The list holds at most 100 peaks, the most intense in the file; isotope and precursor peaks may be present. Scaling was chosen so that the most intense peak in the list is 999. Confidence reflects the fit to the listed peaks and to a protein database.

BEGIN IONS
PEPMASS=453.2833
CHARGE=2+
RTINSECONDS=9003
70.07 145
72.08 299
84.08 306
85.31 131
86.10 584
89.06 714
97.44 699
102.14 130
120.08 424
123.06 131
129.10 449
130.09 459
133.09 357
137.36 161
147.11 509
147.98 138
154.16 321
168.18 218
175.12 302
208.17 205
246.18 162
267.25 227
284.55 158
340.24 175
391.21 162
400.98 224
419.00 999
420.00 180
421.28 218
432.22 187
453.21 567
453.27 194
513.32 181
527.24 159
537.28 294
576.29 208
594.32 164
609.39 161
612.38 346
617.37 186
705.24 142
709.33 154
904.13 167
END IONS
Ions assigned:
- y1 +K, 147.11
- b4, 513.32
- b5 +V, 612.38
- y1-18, 129.10
- y1-17, 130.09
- imm. V, 72.08
- imm. K-17, 84.08
- imm. L/I, 86.10
- imm. F, 120.08
Candidate peptides: {"KLRDVFK": 0.90}
PTMs: none | Molecular formula: C42H72N12O10 | Explained intensity: 29% | Bond coverage: 3 of 6 | Measured neutral mass: 904.552 Da | Stretches of unproven order: K1-D4

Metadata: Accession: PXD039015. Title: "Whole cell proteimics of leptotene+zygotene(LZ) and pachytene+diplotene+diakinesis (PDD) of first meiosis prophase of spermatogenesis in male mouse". Source organism: Mus musculus. Protein digestion was performed with trypsin. Precursors were fragmented using HCD; instrument: Q Exactive Plus.